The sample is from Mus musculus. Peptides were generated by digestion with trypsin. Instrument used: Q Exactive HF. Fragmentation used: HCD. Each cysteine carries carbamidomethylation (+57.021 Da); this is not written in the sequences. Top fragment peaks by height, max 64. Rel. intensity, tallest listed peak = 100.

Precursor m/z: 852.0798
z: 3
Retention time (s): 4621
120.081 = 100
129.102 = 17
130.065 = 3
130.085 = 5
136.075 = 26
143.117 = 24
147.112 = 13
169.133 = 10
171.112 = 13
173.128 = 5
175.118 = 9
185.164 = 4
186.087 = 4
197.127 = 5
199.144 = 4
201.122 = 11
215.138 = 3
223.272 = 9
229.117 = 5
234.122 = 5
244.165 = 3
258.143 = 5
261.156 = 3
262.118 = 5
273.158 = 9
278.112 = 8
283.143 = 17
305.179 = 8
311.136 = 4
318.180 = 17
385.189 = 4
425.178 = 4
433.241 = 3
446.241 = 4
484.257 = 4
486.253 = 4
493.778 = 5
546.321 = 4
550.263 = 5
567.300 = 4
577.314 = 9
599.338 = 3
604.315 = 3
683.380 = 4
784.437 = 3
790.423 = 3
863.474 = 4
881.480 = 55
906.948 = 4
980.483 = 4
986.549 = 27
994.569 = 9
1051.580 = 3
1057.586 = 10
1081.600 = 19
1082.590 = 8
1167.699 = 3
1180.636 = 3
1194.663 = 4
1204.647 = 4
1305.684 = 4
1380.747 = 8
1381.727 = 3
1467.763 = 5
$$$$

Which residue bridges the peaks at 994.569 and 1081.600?
The interval measures 87.031 and matches serine (S), residue mass 87.032.

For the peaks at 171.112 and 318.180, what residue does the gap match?
Taking the difference yields 147.068, in agreement with phenylalanine (F), residue mass 147.068.

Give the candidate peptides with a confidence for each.
GIFYNFGQCSGELSLPTHLQGTK (0.99)

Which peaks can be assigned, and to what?
mz,ion
147.112,y(1)
305.179,y(3)
433.241,y(4)
546.321,y(5)
683.380,y(6)
784.437,y(7)
881.480,y(8)
994.569,y(9)
1081.600,y(10)
1194.663,y(11)
1380.747,y(13)
1467.763,y(14)
906.948,y(17)^2
980.483,y(18)^2
171.112,b(2)
318.180,b(3)
129.102,y(1)-18
130.085,y(1)-17
863.474,y(8)-18
143.117,a(2)
173.128,int(LS-28)
186.087,int(GQ)
201.122,int(LS)
234.122,int(NF-28)
261.156,int(IF)
262.118,int(NF)
278.112,int(YN)
283.143,int(FY-28)
311.136,int(FY)
425.178,int(FYN)
120.081,Imm-F
136.075,Imm-Y

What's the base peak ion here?
The m/z 120.081 peak is Imm-F, meaning the immonium ion of phenylalanine.

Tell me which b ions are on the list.
b2 and b3.